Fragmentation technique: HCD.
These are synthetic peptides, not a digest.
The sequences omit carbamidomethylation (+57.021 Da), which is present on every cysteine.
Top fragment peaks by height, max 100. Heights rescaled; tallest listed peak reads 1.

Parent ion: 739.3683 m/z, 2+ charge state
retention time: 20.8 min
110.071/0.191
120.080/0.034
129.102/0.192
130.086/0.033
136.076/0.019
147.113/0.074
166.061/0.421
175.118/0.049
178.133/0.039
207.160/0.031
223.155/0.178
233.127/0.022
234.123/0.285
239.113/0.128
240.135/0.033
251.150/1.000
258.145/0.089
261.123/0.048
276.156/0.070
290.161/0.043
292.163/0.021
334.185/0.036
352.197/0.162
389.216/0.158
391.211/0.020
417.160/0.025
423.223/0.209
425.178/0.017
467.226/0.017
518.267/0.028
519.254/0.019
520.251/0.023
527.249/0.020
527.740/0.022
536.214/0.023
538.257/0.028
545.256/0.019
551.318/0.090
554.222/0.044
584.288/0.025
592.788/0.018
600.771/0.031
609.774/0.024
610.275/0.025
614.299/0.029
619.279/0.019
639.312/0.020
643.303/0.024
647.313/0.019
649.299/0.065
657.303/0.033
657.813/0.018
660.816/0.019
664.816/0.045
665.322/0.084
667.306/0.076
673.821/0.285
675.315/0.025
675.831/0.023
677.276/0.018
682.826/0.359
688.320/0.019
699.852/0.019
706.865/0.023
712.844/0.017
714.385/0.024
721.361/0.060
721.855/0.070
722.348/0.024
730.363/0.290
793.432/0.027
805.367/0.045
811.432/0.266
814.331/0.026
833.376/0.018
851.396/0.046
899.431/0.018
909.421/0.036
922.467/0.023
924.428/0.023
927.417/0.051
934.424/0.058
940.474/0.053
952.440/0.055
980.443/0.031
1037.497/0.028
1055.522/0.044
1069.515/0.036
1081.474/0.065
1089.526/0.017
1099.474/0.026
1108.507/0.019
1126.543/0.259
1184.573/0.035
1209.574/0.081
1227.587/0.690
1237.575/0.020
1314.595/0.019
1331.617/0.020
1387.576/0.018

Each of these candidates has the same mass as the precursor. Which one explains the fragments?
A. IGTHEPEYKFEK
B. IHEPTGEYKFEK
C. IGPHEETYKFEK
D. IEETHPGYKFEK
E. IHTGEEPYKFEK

E
b and y ion matches: 12 for A, 12 for B, 9 for C, 10 for D and 19 for E.

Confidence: very high
Peak identities: 110.071 immonium H, 120.080 immonium F, 129.102 y1-H2O, 130.086 y1-NH3, 136.076 immonium Y, 147.113 y1, 223.155 a2, 233.127 internal-PY-CO, 239.113 internal-HT, 251.150 b2, 258.145 y2-H2O, 261.123 internal-PY, 276.156 y2, 292.163 internal-YK, 334.185 b3-H2O, 352.197 b3, 389.216 internal-PYK, 391.211 b4-H2O, 417.160 internal-TGEE, 423.223 y3, 425.178 internal-HTGE, 519.254 b9-H2O 2+, 520.251 b5-H2O, 538.257 b5, 551.318 y4, 592.788 b10-H2O 2+, 614.299 y10 2+, 639.312 a6, 649.299 b6-H2O, 657.303 b11-H2O 2+, 667.306 b6, 673.821 y11-H2O 2+, 682.826 y11 2+, 714.385 y5, 730.363 precursor-H2O 2+, 793.432 y6-H2O, 811.432 y6, 909.421 b8-H2O, 922.467 y7-H2O, 927.417 b8, 940.474 y7, 1037.497 b9-H2O, 1055.522 b9, 1069.515 y8, 1126.543 y9, 1184.573 b10-H2O, 1209.574 y10-H2O, 1227.587 y10, 1314.595 b11-NH3, 1331.617 b11